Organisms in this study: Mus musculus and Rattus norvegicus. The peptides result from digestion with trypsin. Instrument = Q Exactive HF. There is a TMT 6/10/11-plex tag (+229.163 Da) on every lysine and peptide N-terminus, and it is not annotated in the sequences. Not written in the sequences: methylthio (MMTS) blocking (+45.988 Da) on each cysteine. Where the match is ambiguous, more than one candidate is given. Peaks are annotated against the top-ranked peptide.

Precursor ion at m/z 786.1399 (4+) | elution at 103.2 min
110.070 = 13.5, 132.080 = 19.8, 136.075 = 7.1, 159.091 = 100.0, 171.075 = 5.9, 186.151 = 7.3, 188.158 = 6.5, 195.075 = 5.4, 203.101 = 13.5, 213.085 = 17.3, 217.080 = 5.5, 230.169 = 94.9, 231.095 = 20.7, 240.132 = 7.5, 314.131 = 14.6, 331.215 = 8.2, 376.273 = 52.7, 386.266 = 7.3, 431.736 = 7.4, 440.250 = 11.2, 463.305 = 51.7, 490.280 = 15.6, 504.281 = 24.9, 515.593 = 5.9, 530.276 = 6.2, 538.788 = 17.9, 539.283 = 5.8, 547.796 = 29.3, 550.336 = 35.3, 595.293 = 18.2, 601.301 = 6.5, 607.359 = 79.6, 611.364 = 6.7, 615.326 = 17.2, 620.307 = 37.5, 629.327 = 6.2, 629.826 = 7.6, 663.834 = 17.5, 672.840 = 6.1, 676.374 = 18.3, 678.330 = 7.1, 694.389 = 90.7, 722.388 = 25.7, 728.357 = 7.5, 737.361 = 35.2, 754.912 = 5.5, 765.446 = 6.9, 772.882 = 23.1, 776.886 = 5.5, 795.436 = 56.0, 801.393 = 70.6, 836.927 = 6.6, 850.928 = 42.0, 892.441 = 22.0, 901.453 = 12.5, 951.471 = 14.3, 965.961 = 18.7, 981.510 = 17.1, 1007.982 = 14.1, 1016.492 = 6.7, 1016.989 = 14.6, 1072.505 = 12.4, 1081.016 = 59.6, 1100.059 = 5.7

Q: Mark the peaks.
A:
y1: 376.273
y2: 463.305
y3: 550.336
y4: 607.359
y5: 694.389
y6: 795.436
y7: 981.510
b1: 386.266
b4: 765.446
b5^2: 440.250
b6^2: 504.281
b7^2: 547.796
b8^2: 629.327
b9^2: 672.840
b10^2: 737.361
b11^2: 772.882
b11^3: 515.593
b12^2: 801.393
b13^2: 850.928
b14^2: 901.453
b14^3: 601.301
b15^2: 965.961
b16^2: 1016.492
b17^2: 1081.016
y5-H2O: 676.374
b3-NH3: 611.364
b5-NH3^2: 431.736
b7-H2O^2: 538.788
b7-NH3^2: 539.283
b9-H2O^2: 663.834
b10-H2O^2: 728.357
b14-H2O^2: 892.441
b16-NH3^2: 1007.982
b17-NH3^2: 1072.505
int TE-CO: 203.101
int TE-H2O: 213.085
int SE: 217.080
int TE: 231.095
immonium H: 110.070
immonium Y: 136.075
immonium W: 159.091
intact tag: 230.169
b8^2+i: 629.826
b16^2+i: 1016.989

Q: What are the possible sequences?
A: RIEHNQSYSEAGVTETEWTSGSSK
Estimated probability: 0.99
Other possibilities: none close